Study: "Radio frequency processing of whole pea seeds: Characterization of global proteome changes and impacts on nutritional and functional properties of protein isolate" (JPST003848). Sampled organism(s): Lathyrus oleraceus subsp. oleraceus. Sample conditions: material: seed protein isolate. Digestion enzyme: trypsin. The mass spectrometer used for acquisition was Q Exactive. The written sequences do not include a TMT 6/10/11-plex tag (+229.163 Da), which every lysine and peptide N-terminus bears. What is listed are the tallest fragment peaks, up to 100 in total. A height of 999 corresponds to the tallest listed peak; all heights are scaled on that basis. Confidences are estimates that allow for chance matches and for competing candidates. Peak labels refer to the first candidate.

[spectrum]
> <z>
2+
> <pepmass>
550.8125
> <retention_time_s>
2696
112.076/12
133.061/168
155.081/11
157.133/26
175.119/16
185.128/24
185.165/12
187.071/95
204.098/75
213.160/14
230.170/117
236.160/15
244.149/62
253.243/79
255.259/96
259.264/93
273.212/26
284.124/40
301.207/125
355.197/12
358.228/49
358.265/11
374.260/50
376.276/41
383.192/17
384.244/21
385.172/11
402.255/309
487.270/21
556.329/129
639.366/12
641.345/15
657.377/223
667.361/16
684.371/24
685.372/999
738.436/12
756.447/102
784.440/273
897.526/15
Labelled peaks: 133.061 is y1 +N, 204.098 is y2 +A, 301.207 is b1 +A, 402.255 is b2 +T, 556.329 is b4 +PG, 685.372 is b5 +E, 784.440 is b6 +V, 897.526 is b7 +L, 187.071 is y2-NH3, 384.244 is b2-H2O, 667.361 is b5-H2O, 273.212 is a1, 374.260 is a2, 657.377 is a5, 756.447 is a6, 155.081 is int. PG, 157.133 is int. LA-CO, 185.128 is int. LA, 185.165 is int. VL-CO, 213.160 is int. VL, 284.124 is int. PGE, 383.192 is int. PGEV, 385.172 is int. TPGE, 230.170 is cleaved tag
Peptide matches:
1. ATPGEVLAN [secure, 99%]
PTMs: only the fixed ones
Chemical formula: C45[13C]4H82N11[15N]O16
Monoisotopic mass: 1099.6076 Da
Precursor mass error: +2.6 ppm
Share of listed intensity explained: 84%
Observed mass: 1099.610 Da
Order not shown by the fragments: P3-G4